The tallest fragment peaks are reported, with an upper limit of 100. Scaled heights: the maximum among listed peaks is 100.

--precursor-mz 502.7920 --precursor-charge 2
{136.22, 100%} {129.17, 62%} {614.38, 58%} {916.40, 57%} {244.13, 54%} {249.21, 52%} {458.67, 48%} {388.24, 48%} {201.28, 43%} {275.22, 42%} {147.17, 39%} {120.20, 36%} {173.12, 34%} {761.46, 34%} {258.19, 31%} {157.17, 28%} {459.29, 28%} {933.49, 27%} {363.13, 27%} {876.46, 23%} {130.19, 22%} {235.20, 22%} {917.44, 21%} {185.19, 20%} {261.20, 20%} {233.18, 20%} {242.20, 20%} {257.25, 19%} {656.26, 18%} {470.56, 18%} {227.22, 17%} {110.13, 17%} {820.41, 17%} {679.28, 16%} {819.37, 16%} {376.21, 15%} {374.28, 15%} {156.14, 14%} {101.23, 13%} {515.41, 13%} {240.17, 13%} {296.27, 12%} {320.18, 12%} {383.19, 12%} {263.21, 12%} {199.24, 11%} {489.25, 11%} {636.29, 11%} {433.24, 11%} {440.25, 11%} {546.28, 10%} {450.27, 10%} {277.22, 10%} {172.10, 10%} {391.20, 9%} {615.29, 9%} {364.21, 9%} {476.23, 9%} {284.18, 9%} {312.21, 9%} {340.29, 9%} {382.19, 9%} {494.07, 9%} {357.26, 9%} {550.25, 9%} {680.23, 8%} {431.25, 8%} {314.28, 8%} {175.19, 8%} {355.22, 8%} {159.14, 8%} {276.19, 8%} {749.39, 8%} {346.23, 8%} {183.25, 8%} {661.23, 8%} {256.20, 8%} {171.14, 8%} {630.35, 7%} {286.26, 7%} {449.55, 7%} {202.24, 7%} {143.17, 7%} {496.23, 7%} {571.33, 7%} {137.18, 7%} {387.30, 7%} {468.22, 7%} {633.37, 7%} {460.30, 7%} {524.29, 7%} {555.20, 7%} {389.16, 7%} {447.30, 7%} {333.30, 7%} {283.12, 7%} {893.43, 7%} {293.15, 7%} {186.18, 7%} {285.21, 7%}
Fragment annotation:
mz,ion
147.17,y1 +K
275.22,y2 +Q
388.24,y3 +L
614.38,y5 +LL
761.46,y6 +F
876.46,y7 +D
933.49,y8 +G
244.13,b3 +AGD
391.20,b4 +F
129.17,b2 or y1-18
494.07,p-18^2
120.20,immonium F
389.16,y3 13C
615.29,y5 13C
Candidate: AGDFLLLQK - near certain
Molecular formula: C47H77N11O13
Monoisotopic mass: 1003.5702 Da
Error: -0.8 ppm
Cleavages seen: 7 of 8
Neutral mass: 1003.569 Da

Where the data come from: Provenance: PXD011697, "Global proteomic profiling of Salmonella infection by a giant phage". The origin of the sample is Salmonella phage SPN3US. Conditions of this sample: material: cells; medium: M9CA medium with glucose. Proteins were cut into peptides with trypsin. Data acquired on Orbitrap Fusion Lumos. The fragment scans are low resolution (about ±0.5 m/z).